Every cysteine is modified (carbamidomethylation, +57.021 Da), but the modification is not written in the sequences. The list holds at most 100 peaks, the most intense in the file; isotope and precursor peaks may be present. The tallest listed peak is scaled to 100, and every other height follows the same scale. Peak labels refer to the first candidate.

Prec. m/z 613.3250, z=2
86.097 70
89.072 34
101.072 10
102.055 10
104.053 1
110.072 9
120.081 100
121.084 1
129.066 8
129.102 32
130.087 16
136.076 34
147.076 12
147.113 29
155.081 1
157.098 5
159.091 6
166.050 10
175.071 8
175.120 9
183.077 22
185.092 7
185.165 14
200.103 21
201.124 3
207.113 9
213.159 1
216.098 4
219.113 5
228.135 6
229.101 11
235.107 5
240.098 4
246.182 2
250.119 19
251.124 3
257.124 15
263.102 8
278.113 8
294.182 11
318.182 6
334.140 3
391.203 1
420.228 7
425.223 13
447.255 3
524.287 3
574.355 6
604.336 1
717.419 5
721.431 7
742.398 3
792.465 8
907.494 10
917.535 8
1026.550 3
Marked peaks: 147.113 (y_1 +K); 294.182 (y_2 +F); 425.223 (y_3 +M); 524.287 (y_4 +V); 742.398 (y_6 +AF); 1026.550 (y_10); 200.103 (b_2 +AQ); 257.124 (b_3 +G); 129.102 (y_1-H2O); 130.087 (y_1-NH3); 183.077 (b_2-NH3); 240.098 (b_3-NH3); 228.135 (internal AGV); 318.182 (internal VAF); 101.072 (immonium Q); 104.053 (immonium M); 120.081 (immonium F); 121.084 (immonium F isotope)
Proposed peptides:
1) AQGAGVAFVMFK, probability 99%
Molecular formula: C57H88N14O14S; Monoisotopic mass: 1224.6325 Da; Precursor mass error: +2.4 ppm; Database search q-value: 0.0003; Order taken from the database: A1-Q2, A4-V6, A7-F8

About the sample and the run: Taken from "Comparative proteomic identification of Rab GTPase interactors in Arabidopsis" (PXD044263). The sample under study is from Arabidopsis thaliana. Conditions of this sample: strain: Col-0; material: roots; treatment: naphthyl acetic acid; dose: 5 µM; time: 3 days after treatment (17 days growth); medium: 0.3x Murashige and Skoog, 1% sucrose, liquid; extract: anti-GFP co-immunoprecipitation of crosslinked microsomes. The sample was digested using trypsin. Tandem mass spectra were obtained on Q Exactive.